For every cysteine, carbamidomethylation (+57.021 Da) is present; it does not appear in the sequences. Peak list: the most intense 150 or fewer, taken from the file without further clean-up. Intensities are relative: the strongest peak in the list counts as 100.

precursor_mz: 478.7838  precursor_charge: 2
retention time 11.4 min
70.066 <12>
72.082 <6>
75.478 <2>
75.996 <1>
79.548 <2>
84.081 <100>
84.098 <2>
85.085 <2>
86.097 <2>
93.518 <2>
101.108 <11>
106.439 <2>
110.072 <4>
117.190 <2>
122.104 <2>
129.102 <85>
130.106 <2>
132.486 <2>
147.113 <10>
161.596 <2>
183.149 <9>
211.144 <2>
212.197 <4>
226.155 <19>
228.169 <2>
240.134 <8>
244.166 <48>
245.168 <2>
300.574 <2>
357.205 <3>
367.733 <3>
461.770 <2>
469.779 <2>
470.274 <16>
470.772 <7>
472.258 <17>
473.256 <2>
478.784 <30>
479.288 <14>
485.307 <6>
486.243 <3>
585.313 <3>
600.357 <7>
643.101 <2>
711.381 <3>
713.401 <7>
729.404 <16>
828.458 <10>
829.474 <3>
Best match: KVEKPMPK - 99%
Chemical formula: C43H77N11O11S
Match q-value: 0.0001
Precursor neutral mass: 955.553 Da
Order taken from the database: P5-M6
Annotation: imm(P) at 70.07; imm(V) at 72.08; imm(K-NH3) at 84.08; imm(K-NH3) isotope at 85.09; a1 at 101.11; y1-H2O at 129.10; y1-H2O isotope at 130.11; y1 at 147.11; b2-NH3 at 211.14; y2-H2O at 226.16; b2 at 228.17; y2 at 244.17; y2 isotope at 245.17; b6++ at 357.21; prec-H2O++ at 469.78; prec-NH3++ at 470.27; prec-NH3++ isotope at 470.77; y4 at 472.26; y4 isotope at 473.26; prec++ at 478.78; prec++ isotope at 479.29; b4 at 485.31; y5 at 600.36; y6-H2O at 711.38; b6 at 713.40; y6 at 729.40; y7 at 828.46

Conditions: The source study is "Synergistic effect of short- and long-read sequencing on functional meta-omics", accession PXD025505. Proteins co-extracted from frozen feces (Qiagen AllPrep, APP buffer precipitation); 1 µg run into one SDS gel band, in-gel reduction, alkylation and trypsin digestion; nanoLC-MS/MS with a 120 min gradient on a Q Exactive HF, data-dependent top-10. Sample details: organism: human gut metagenome; material: feces; clinical group: healthy; extract: protein fraction from sequential DNA/RNA/protein extraction, in-gel tryptic digest. Digestion: trypsin. Instrument for these spectra: Q Exactive HF.